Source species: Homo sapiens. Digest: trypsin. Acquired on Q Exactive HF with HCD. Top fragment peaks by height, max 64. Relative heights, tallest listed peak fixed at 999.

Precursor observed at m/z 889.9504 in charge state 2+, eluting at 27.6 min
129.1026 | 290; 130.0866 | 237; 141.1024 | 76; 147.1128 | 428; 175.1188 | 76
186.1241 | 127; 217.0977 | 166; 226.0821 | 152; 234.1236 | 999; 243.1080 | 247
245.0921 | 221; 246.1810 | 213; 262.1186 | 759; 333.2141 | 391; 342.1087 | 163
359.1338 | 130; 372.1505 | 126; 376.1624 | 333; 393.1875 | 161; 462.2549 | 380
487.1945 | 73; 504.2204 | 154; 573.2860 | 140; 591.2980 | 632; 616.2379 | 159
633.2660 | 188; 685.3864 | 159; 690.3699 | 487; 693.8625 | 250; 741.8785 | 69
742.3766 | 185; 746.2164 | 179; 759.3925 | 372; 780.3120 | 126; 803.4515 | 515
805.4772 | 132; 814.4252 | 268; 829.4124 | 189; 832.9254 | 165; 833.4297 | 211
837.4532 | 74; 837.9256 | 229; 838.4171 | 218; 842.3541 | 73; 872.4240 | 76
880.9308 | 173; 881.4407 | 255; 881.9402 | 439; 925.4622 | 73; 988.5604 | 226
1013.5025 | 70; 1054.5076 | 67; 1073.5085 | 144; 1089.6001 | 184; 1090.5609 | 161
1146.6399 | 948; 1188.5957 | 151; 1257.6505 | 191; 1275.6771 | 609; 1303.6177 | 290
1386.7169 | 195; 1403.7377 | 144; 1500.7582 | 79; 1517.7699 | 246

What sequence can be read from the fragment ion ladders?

Taking the precursor at m/z 889.9504 with its charge of 2+, we get a neutral mass of 1777.886 Da.

y series, read from the C-terminus, beginning at water plus a proton (19.018):
y1 147.1128: +128.0950 = K
y2 246.1810: +99.0682 = V
y3 333.2141: +87.0331 = S
y4 462.2549: +129.0408 = E
y5 591.2980: +129.0431 = E
y6 690.3699: +99.0719 = V
y7 803.4515: +113.0816 = L/I
y8 988.5604: +185.1089 = K(+57.02)
y9 1089.6001: +101.0397 = T
y10 1146.6399: +57.0398 = G
y11 1275.6771: +129.0372 = E
y12 1403.7377: +128.0606 = Q
y13 1517.7699: +114.0322 = N
The gap from the last y ion to the whole peptide (MH+) is 261.12, which corresponds to maybe F + N; order not shown

Reading the b ions from the N-terminus, with a proton (1.007) as the start:
b2 262.1186: +261.1113 = maybe F + N; order not shown
b3 376.1624: +114.0438 = N
b4 504.2204: +128.0580 = Q
b5 633.2660: +129.0456 = E
b ion 1188.5957: +555.3297 = unidentified residues

Result: (261.1113 Da)NQEGTK(cam)LVEESVK, incomplete where a mass is shown. Mass does not tell L from I, so L stands for either.

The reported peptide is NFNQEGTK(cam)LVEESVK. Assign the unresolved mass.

261.1113: NF, 261.111 by calculation
The whole peptide comes to 1777.885 Da, against 1777.886 measured.

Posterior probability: 90%
Identified fragments:
mz,ion
129.1026,y(1)-H2O
130.0866,y(1)-NH3
147.1128,y(1)
234.1236,a(2)
243.1080,NQ internal
245.0921,b(2)-NH3
246.1810,y(2)
262.1186,b(2)
333.2141,y(3)
359.1338,b(3)-NH3
372.1505,NQE internal
376.1624,b(3)
462.2549,y(4)
487.1945,b(4)-NH3
504.2204,b(4)
573.2860,y(5)-H2O
591.2980,y(5)
616.2379,b(5)-NH3
633.2660,b(5)
690.3699,y(6)
693.8625,y(12)-NH3 2+
759.3925,y(13) 2+
803.4515,y(7)
832.9254,y(14) 2+
833.4297,y(14) 2+ isotope
880.9308,precursor-H2O 2+
881.4407,precursor-NH3 2+
881.9402,precursor-NH3 2+ isotope
988.5604,y(8)
1089.6001,y(9)
1146.6399,y(10)
1188.5957,b(10)
1257.6505,y(11)-H2O
1275.6771,y(11)
1386.7169,y(12)-NH3
1403.7377,y(12)
1500.7582,y(13)-NH3
1517.7699,y(13)